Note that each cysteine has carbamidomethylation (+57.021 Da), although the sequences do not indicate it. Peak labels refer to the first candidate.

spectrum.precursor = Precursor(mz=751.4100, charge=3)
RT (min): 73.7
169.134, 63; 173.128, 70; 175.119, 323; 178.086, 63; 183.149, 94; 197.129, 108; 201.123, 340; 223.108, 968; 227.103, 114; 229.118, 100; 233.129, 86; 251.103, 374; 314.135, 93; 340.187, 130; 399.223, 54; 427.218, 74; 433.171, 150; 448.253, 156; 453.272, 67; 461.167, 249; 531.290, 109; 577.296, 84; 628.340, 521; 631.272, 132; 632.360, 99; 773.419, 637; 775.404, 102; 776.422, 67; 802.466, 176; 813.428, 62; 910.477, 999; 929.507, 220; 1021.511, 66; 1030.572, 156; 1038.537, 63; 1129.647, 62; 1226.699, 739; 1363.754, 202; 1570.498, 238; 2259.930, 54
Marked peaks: 632.360 is y6, 802.466 is y8, 1030.572 is y10, 1129.647 is y11, 1226.699 is y12, 1363.754 is y13, 251.103 is b2, 223.108 is a2, 314.135 is internal-SPE, 340.187 is internal-PEL, 399.223 is internal-LDGI, 427.218 is internal-SPEL, 453.272 is internal-PELI
Possible sequences: {"SYSPELIVHPVLDGILAEATK": "good, 90%"}
PTMs: none
Formula: C103H166N24O32
Theoretical neutral mass: 2251.2100 Da
Precursor error: -0.8 ppm
Explained intensity: 38%
Cleavages seen: 7 of 20
Measured neutral mass: 2251.208 Da
Order not fixed by the main ion series: S1-Y2, S3-V8, L12-D13, G14-I15, L16-K21

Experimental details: The material is from Schistosoma mansoni. Experimental condition: material: esophageal fragment; time: adult, 45 days after mouse infection. The peptides result from digestion with trypsin.